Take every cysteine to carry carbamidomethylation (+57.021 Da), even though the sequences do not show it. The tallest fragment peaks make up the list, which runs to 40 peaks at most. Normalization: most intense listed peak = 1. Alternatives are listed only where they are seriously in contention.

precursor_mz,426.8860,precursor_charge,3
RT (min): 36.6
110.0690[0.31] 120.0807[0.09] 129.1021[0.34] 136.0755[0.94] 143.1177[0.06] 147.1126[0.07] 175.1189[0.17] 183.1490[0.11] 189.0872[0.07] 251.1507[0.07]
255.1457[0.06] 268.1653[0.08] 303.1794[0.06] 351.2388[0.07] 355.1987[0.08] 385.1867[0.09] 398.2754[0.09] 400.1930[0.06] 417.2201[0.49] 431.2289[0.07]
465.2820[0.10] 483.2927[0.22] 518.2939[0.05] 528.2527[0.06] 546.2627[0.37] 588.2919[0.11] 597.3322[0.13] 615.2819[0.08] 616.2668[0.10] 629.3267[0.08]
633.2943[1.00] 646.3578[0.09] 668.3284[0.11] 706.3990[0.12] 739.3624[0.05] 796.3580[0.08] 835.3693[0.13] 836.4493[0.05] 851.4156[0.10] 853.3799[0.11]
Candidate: KSPIGYSENQR - confident, 99%
Formula: C54H87N17O19
Calculated monoisotopic mass: 1277.6364 Da
Precursor error: -0.2 ppm
Bonds covered: 7 of 10
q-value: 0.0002
Stretches of unproven order: K1-I4
Assigned peaks: 175.1189 (y1), 303.1794 (y2), 417.2201 (y3), 546.2627 (y4), 633.2943 (y5), 796.3580 (y6), 853.3799 (y7), 483.2927 (b5), 646.3578 (b6), 400.1930 (y3-NH3), 528.2527 (y4-H2O), 615.2819 (y5-H2O), 616.2668 (y5-NH3), 835.3693 (y7-H2O), 465.2820 (b5-H2O), 629.3267 (b6-NH3), 268.1653 (internal PIG), 355.1987 (internal SPIG), 431.2289 (internal PIGY), 136.0755 (immonium Y)

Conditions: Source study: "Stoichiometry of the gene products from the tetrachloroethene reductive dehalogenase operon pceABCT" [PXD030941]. The protease used was trypsin. What were the spectra measured on? Orbitrap Exploris 480.